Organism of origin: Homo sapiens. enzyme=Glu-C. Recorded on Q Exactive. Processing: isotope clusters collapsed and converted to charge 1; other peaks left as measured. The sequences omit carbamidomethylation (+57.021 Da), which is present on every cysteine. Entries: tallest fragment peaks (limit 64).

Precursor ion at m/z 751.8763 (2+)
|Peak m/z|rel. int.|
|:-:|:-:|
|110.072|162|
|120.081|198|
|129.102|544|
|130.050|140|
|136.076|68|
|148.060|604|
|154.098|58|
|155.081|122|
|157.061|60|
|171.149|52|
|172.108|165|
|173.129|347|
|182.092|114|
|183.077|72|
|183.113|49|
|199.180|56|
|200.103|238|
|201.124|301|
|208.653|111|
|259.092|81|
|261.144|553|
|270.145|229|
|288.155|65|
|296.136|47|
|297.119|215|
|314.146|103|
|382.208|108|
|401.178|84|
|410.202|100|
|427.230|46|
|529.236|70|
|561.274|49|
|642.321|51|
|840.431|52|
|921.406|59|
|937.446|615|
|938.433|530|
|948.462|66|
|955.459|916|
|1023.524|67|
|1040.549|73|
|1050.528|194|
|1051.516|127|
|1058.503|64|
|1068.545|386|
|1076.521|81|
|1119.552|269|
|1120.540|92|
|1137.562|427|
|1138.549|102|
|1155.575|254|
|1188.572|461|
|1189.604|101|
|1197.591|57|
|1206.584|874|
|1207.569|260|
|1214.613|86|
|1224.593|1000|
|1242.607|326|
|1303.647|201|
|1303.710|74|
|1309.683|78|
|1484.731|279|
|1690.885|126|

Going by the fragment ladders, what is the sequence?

For the precursor at m/z 751.8763 in charge state 2+, the neutral mass is 1501.738 Da.

y series from the C-terminal end, starting value H2O + H+ (19.018):
y1 148.060: +129.042 = E
y2 261.144: +113.084 = L/I
y? 948.462: +687.318 = an unread stretch
y? 1076.521: +128.059 = Q
y? 1189.604: +113.083 = L/I
y? 1303.647: +114.043 = N
What remains between the final y ion and the whole peptide (MH+)? 199.10 = a mass that would fit A + Q

b series (read from the N-terminus; start 1.007, a proton):
b2 200.103: +199.096 = a mass that would fit A + Q
b3 314.146: +114.043 = N
b4 427.230: +113.084 = L/I
b? 840.431: +413.201 = an unread stretch
b? 955.459: +115.028 = D
b? 1068.545: +113.086 = L/I
b? 1155.575: +87.030 = S
b? 1242.607: +87.032 = S
Subtract the last b ion from the whole peptide (MH+, less water): 242.13 = a mass that would fit E + L/I, or K + N

Given the precursor mass, the b ion at 840.431 and the y ion at 948.462 break bonds that are 285.14 apart: a mass that would fit E + R, or V + W

So far the sequence reads [199.096]NLQ[285.14]DLSSLE, with masses in place of the unread parts. I and L are not distinguished.

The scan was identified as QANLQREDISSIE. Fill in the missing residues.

199.096: QA, 199.096 by calculation
285.14: RE, 285.144 by calculation
Whole peptide: calculated 1501.737 Da, measured 1501.738.

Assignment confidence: very strong, 99%
Fragment matches: 130.050 -> y1-H2O | 148.060 -> y1 | 172.108 -> a2 | 173.129 -> internal-IS-CO | 182.092 -> b2-H2O | 183.077 -> b2-NH3 | 183.113 -> internal-IS-H2O | 200.103 -> b2 | 201.124 -> internal-IS | 261.144 -> y2 | 270.145 -> internal-ISS-H2O | 288.155 -> internal-ISS | 296.136 -> b3-H2O | 297.119 -> b3-NH3 | 314.146 -> b3 | 401.178 -> internal-RED | 410.202 -> b4-NH3 | 427.230 -> b4 | 529.236 -> internal-QRED | 840.431 -> b7 | 937.446 -> b8-H2O | 938.433 -> b8-NH3 | 948.462 -> y8 | 955.459 -> b8 | 1040.549 -> a9 | 1050.528 -> b9-H2O | 1051.516 -> b9-NH3 | 1058.503 -> y9-H2O | 1068.545 -> b9 | 1076.521 -> y9 | 1137.562 -> b10-H2O | 1138.549 -> b10-NH3 | 1155.575 -> b10 | 1189.604 -> y10 | 1214.613 -> a11 | 1224.593 -> b11-H2O | 1242.607 -> b11 | 1303.647 -> y11